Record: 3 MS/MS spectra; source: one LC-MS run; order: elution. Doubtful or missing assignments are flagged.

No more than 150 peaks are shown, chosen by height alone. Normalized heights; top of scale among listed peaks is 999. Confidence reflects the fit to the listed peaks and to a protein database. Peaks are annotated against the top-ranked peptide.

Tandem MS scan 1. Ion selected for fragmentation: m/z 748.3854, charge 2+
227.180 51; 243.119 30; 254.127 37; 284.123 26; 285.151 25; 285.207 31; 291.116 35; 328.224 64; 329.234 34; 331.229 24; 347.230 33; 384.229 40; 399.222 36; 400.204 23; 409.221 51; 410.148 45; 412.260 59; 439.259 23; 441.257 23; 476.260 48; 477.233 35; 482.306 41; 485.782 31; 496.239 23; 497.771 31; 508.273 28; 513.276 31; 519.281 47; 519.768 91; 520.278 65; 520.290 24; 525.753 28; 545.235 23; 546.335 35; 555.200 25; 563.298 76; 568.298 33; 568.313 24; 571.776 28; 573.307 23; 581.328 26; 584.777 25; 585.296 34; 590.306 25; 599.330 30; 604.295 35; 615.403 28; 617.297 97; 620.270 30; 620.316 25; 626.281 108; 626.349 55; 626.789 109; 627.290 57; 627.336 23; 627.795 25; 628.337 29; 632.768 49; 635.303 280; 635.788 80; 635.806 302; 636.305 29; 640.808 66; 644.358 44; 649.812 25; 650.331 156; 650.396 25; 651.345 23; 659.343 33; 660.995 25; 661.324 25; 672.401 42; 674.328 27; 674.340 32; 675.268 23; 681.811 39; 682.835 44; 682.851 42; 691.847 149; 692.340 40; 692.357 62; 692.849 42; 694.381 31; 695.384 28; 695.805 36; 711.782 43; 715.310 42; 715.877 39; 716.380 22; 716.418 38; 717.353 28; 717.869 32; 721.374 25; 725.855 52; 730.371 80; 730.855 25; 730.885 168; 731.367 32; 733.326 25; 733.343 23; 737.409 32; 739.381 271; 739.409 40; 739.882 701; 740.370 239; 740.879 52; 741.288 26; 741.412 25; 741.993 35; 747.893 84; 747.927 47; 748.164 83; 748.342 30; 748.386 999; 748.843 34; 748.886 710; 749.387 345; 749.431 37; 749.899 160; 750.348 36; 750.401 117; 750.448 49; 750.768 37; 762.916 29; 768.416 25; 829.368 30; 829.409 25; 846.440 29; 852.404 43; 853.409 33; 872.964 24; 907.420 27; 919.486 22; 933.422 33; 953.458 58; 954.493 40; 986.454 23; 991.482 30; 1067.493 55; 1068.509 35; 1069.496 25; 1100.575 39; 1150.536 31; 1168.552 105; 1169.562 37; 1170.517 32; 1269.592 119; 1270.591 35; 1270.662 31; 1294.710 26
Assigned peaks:
748.386: precursor^2+
748.886: precursor^2+ iso1
739.882: precursor-17^2+
749.387: precursor^2+ iso2
635.806: y(11)^2+ iso1
635.303: y(11)^2+
739.381: precursor-18^2+
650.331: y(6)
691.847: y(12)^2+
1269.592: y(11)
626.789: y(11)-17^2+
1168.552: y(10)
563.298: y(5)
328.224: b(3)
953.458: y(8)
627.290: y(11)-17^2+ iso1
626.349: b(6)-18
1067.493: y(9)
227.180: b(2)
644.358: b(6)
682.835: y(12)-18^2+
852.404: y(7)
1169.562: y(10) iso1
1270.591: y(11) iso1
477.233: y(8)^2+
347.230: y(3)
853.409: y(7) iso1
1150.536: y(10)-18
636.305: y(11)^2+ iso2
846.440: b(7)
584.777: y(10)^2+
627.795: y(11)-17^2+ iso2
829.409: b(7)-17
627.336: b(6)-17
Proposed peptide: ILTTNTW[Oxidation]SSELSK
Posterior probability: 0.90
Lower-ranked matches: none found
Formula: C65H106N16O24
Bond coverage: 9 of 12
Precursor neutral mass: 1494.756 Da

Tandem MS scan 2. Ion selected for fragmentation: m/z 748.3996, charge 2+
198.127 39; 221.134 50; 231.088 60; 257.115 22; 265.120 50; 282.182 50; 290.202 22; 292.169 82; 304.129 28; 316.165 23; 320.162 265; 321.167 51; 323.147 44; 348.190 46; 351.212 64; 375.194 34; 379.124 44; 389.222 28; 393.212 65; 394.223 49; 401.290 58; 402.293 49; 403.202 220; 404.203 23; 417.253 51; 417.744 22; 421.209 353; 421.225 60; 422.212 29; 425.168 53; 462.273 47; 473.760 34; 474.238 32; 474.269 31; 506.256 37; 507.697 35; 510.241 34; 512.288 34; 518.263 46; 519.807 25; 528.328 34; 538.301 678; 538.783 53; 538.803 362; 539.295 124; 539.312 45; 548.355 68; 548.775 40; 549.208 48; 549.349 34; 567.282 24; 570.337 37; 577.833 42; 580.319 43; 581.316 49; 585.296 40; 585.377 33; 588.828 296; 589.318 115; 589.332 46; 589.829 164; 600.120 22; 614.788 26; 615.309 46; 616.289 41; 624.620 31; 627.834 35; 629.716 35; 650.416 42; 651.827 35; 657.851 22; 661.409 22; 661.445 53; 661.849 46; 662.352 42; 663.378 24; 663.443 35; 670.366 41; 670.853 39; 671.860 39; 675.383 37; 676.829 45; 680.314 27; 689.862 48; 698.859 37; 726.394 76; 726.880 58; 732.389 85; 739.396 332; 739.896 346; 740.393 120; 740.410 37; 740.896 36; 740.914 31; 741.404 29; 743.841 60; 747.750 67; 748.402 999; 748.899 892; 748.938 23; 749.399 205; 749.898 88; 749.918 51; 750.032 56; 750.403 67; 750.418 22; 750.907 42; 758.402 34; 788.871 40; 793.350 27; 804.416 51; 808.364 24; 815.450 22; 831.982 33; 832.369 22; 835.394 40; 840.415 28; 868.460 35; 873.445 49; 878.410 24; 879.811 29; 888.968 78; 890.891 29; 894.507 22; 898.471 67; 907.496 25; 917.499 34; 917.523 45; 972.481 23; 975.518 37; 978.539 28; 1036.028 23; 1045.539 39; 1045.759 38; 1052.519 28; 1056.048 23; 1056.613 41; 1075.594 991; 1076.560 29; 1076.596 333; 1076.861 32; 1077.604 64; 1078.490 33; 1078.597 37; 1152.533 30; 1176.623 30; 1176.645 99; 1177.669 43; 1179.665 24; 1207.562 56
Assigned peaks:
748.402: precursor^2+
1075.594: y(8)
748.899: precursor^2+ iso1
538.301: y(8)^2+
538.803: y(8)^2+ iso1
421.209: b(4)
739.896: precursor-17^2+
1076.596: y(8) iso1
739.396: precursor-18^2+
588.828: y(9)^2+
320.162: b(3)
403.202: b(4)-18
749.399: precursor^2+ iso2
740.393: precursor-17^2+ iso1
1176.645: y(9)
749.898: precursor^2+ iso3
292.169: a(3)
548.355: y(4)
393.212: a(4)
1077.604: y(8) iso2
401.290: y(3)
661.445: y(5)
321.167: b(3) iso1
265.120: int. YT
689.862: y(11)-18^2+
518.263: b(5)
589.332: y(9)^2+ iso1
661.849: y(10)-17^2+
580.319: y(9)-17^2+
662.352: y(10)-17^2+ iso1
670.366: y(10)^2+
698.859: y(11)^2+
740.896: precursor-17^2+ iso2
422.212: b(4) iso1
741.404: precursor-17^2+ iso3
978.539: y(7)
316.165: int. W[Oxidation]I
404.203: b(4)-18 iso1
Proposed peptide: VGYTPDW[Oxidation]IFLLR
Posterior probability: 0.70
Lower-ranked matches: none found
Precursor neutral mass: 1494.785 Da

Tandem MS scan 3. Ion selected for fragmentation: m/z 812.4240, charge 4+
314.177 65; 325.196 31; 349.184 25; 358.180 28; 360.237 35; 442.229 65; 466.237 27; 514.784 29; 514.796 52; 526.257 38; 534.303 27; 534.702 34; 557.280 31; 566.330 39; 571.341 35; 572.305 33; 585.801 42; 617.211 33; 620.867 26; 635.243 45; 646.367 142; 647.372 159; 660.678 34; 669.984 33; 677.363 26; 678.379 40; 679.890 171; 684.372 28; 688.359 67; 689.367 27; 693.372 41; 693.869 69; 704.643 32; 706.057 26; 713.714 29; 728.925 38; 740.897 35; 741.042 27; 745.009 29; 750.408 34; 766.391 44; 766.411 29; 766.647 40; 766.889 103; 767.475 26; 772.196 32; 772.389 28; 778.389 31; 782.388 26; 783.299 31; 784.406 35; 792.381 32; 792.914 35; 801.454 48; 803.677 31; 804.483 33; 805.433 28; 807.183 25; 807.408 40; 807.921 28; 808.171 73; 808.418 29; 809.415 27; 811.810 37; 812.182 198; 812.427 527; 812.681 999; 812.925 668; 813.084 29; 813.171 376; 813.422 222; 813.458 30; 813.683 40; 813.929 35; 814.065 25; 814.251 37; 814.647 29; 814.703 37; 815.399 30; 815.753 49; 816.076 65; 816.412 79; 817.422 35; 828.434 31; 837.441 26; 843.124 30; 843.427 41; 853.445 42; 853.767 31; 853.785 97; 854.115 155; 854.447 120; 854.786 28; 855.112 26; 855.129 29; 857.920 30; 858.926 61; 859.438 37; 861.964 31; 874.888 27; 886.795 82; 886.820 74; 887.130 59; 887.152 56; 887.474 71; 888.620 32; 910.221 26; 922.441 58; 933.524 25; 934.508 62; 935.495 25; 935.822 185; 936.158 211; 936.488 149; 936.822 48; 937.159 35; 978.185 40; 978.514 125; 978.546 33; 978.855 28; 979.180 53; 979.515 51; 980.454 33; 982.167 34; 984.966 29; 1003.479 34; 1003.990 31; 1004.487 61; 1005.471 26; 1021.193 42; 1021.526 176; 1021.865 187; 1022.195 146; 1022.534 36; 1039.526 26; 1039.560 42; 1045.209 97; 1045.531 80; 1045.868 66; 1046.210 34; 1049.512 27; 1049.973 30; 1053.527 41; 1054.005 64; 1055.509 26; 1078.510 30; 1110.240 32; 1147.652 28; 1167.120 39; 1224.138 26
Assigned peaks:
812.681: precursor^4+ iso1
812.925: precursor^4+ iso2
812.427: precursor^4+
813.171: precursor^4+ iso3
936.158: y(24)^3+ iso1
1021.865: y(26)^3+ iso1
935.822: y(24)^3+
1021.526: y(26)^3+
936.488: y(24)^3+ iso2
1022.195: y(26)^3+ iso2
978.514: y(25)^3+
1045.209: y(27)^3+
886.795: y(23)^3+
816.412: y(21)^3+ iso1
808.171: precursor-17^4+
688.359: b(6)
314.177: b(3)
442.229: b(4)
816.076: y(21)^3+
887.130: y(23)^3+ iso1
922.441: y(16)^2+
801.454: b(7)
936.822: y(24)^3+ iso3
766.391: y(26)^4+
1053.527: y(18)^2+
766.647: y(26)^4+ iso1
807.408: y(14)^2+
1022.534: y(26)^3+ iso3
778.389: y(20)^3+
853.767: y(22)^3+
843.124: b(22)^3+
857.920: y(15)^2+
808.418: precursor-17^4+ iso1
807.921: precursor-18^4+
978.855: y(25)^3+ iso1
534.303: y(4)
689.367: b(6) iso1
Proposed peptide: LAEQFVLLNLVYETTDKHLSPDGQ[Deamidated]YVPR
Posterior probability: 0.50
Lower-ranked matches: LAEQFVLLNLVYETTDKHLSPDGQYVPR via the M+1 peak 0.05
Precursor neutral mass: 3245.667 Da

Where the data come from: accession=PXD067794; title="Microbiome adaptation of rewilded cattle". Source species: Bos taurus. Recorded for this sample: material: feces; setting: rewilded free-ranging herd, forest and coastal foraging; extract: microbial cell protein, in-gel tryptic digest. Protease used: trypsin. Mass spectrometer: timsTOF Pro.